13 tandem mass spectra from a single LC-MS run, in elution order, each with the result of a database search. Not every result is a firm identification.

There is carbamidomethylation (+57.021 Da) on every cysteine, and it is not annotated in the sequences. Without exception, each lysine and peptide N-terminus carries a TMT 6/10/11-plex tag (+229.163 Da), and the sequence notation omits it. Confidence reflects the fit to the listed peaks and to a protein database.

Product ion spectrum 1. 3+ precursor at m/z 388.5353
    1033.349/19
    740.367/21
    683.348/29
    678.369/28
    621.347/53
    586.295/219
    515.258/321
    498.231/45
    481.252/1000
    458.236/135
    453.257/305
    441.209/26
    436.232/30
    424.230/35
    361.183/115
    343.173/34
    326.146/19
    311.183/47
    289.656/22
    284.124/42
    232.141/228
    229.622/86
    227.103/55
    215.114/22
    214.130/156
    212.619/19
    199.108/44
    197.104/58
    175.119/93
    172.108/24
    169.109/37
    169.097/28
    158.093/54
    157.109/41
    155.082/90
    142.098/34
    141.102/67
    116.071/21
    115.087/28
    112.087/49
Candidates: unknown

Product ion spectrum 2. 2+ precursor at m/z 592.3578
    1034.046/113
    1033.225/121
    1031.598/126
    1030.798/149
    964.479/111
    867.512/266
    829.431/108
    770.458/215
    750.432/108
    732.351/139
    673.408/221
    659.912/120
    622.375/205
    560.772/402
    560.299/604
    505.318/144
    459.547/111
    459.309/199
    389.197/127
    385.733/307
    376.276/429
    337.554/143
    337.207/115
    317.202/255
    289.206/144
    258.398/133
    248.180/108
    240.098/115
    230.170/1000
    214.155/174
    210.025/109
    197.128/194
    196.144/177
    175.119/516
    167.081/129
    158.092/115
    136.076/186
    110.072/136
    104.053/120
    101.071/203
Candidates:
  SPPPAEK | 70%
Peaks accounted for: 230.170 is tag ion; 289.206 is a1; 317.202 is b1; 337.207 is y4++; 376.276 is y1; 385.733 is y5++; 505.318 is y2; 673.408 is y4; 770.458 is y5; 867.512 is y6

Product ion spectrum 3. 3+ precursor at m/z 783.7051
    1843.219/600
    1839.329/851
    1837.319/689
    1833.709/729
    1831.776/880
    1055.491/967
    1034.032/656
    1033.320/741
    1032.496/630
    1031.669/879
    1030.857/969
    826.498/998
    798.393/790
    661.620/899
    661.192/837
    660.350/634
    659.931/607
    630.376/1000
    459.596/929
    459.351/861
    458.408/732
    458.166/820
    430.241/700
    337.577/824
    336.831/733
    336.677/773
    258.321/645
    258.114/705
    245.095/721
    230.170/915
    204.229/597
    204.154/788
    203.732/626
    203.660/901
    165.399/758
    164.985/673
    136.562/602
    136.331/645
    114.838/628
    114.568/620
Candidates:
  HSQTDQEPM[Oxidation]CPVGM[Oxidation]NK | 60%
Peaks accounted for: 230.170 is tag ion; 630.376 is y4-CH4SO; 798.393 is b5; 826.498 is y6-CH4SO; 1055.491 is b7

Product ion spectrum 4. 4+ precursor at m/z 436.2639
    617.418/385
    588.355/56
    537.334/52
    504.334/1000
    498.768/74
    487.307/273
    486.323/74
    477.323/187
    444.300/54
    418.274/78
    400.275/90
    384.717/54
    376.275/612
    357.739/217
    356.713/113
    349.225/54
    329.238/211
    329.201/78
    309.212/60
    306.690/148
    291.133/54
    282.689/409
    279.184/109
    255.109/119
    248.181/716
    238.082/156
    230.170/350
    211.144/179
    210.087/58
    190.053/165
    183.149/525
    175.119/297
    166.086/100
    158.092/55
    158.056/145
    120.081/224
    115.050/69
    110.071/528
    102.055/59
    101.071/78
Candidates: no reliable match

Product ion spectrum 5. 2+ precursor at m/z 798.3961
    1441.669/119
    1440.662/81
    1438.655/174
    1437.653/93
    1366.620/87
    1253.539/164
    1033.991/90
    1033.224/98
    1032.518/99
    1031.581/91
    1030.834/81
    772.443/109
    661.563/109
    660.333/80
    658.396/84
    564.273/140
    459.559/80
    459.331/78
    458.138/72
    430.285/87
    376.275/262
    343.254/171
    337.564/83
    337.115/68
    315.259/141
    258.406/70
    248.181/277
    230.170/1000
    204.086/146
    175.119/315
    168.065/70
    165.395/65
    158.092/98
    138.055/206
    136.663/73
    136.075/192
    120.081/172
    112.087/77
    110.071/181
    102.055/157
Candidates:
  LSVENMESSSQR | 99%
Theoretical neutral mass: 1594.7824 Da | Precursor error: -3.0 ppm | Share of listed intensity explained: 45% | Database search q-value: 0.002
Peaks accounted for: 102.055 is Imm-E; 112.087 is Imm-R-NH3; 158.092 is y1-NH3; 175.119 is y1; 230.170 is tag ion; 315.259 is a1; 343.254 is b1; 430.285 is b2; 564.273 is y5; 658.396 is b4; 772.443 is b5; 1032.518 is b7; 1253.539 is y11

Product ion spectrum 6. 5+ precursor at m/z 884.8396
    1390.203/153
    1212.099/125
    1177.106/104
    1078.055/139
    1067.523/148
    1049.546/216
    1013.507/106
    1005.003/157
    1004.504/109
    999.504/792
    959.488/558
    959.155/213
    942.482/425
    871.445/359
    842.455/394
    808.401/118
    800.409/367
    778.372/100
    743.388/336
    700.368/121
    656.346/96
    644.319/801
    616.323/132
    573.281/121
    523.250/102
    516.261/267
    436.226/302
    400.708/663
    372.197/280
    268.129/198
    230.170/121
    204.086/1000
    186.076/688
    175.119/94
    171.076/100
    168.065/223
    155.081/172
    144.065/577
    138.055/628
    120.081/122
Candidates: no reliable match

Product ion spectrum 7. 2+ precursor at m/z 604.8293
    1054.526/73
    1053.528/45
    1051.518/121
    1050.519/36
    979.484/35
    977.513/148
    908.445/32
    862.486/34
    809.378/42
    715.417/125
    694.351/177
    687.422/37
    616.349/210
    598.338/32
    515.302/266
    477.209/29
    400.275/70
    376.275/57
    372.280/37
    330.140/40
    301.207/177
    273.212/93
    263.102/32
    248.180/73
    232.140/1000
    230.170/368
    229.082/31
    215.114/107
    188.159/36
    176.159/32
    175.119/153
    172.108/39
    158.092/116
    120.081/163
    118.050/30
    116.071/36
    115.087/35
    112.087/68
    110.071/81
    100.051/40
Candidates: no peptide assigned

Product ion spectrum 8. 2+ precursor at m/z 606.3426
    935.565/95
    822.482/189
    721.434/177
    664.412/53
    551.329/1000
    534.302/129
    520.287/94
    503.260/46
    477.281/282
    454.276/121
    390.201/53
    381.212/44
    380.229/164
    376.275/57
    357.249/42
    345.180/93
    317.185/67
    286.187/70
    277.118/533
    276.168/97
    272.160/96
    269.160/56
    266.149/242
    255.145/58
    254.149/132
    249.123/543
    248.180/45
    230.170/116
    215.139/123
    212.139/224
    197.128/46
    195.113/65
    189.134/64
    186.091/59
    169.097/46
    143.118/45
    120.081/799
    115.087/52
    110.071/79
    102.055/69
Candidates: no confident match

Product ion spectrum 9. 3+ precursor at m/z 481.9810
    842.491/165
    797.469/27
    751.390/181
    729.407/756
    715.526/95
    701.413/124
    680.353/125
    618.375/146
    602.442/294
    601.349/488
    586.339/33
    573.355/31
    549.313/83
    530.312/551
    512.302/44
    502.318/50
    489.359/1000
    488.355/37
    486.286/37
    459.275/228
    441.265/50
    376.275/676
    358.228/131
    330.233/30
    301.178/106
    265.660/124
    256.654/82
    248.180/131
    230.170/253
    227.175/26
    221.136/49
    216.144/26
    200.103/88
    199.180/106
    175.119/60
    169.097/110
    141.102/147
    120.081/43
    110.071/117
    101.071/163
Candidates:
  QTAAQLILK | 99%
Theoretical neutral mass: 1442.9226 Da | Precursor error: -1.0 ppm | Share of listed intensity explained: 76% | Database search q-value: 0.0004
Peaks accounted for: 101.071 is Imm-Q; 199.180 is internal LI-CO; 200.103 is internal AQ; 227.175 is internal LI; 230.170 is tag ion; 330.233 is a1; 358.228 is b1; 376.275 is y1; 441.265 is b2-H2O; 459.275 is b2; 489.359 is y2; 502.318 is a3; 512.302 is b3-H2O; 530.312 is b3; 573.355 is a4; 601.349 is b4; 602.442 is y3; 701.413 is a5; 715.526 is y4; 729.407 is b5; 842.491 is b6

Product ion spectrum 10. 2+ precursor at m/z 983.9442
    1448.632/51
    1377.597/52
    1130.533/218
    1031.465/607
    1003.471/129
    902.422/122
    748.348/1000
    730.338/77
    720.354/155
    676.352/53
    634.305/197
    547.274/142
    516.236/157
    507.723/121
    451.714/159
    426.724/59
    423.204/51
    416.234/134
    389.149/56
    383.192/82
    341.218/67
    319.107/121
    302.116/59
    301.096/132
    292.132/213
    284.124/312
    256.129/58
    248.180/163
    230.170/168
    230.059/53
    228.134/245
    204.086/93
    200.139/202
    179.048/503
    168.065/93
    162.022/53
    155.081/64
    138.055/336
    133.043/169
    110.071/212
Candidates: no reliable match

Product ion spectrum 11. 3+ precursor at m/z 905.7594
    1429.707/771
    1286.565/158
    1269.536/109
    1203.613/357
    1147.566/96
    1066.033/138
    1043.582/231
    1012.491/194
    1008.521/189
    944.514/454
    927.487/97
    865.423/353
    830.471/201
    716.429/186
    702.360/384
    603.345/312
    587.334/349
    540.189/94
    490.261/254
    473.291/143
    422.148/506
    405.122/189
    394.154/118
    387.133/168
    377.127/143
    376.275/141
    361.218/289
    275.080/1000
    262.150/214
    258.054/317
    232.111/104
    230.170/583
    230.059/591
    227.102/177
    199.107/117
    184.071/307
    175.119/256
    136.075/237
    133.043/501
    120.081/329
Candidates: not identified

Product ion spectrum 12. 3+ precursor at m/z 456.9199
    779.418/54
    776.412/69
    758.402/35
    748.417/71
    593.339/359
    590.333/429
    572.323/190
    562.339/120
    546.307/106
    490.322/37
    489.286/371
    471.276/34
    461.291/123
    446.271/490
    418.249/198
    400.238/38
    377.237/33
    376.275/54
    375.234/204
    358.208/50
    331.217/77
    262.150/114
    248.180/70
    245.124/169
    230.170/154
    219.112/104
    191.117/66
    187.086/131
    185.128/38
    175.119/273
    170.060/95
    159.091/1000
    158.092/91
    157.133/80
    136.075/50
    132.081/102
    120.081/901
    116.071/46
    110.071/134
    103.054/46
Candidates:
  TSATWFALSR | 99%
Theoretical neutral mass: 1367.7400 Da | Precursor error: -1.6 ppm | Share of listed intensity explained: 87% | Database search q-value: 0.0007
Peaks accounted for: 120.081 is Imm-F; 157.133 is internal AL-CO; 158.092 is y1-NH3; 159.091 is Imm-W; 175.119 is y1; 185.128 is internal AL; 191.117 is internal FA-CO; 219.112 is internal FA; 230.170 is tag ion; 245.124 is y2-NH3; 262.150 is y2; 331.217 is b1; 358.208 is y3-NH3; 375.234 is y3; 400.238 is b2-H2O; 418.249 is b2; 446.271 is y4; 461.291 is a3; 471.276 is b3-H2O; 489.286 is b3; 562.339 is a4; 572.323 is b4-H2O; 590.333 is b4; 593.339 is y5; 748.417 is a5; 758.402 is b5-H2O; 776.412 is b5; 779.418 is y6

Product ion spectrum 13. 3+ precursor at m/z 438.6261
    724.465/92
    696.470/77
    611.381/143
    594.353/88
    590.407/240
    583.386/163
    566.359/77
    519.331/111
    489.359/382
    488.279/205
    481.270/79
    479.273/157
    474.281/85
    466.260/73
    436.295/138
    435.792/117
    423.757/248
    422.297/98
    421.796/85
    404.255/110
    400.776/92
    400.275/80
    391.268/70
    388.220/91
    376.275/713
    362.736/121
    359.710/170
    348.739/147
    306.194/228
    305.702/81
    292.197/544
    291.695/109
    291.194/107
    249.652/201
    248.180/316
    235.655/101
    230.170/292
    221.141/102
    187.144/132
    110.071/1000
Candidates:
  GARIPTIK | 55%
  GARPITIK | 5%
The peaks leave doubt about the order of one residue pair.
Peaks accounted for, taking the likeliest candidate: 230.170 is tag ion; 362.736 is b5++; 376.275 is y1; 400.776 is y5++; 404.255 is b6-H2O++; 489.359 is y2; 590.407 is y3; 696.470 is a5; 724.465 is b5

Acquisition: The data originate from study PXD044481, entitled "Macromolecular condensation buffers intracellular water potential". Material from Mus musculus was analysed. Lysis in urea, Lys-C/trypsin digestion, TMT10plex labelling, pooled, basic pH reverse-phase fractionation into 18 fractions, nanoLC-MS/MS on Q Exactive Plus, data-dependent acquisition. Sample conditions: material: primary lung fibroblasts; tmt channels: control, hypoosmotic, hyperosmotic, low temperature, high temperature (duplicates) mixed in one run. The peptides come from proteins digested with trypsin. Spectra were acquired by HCD fragmentation.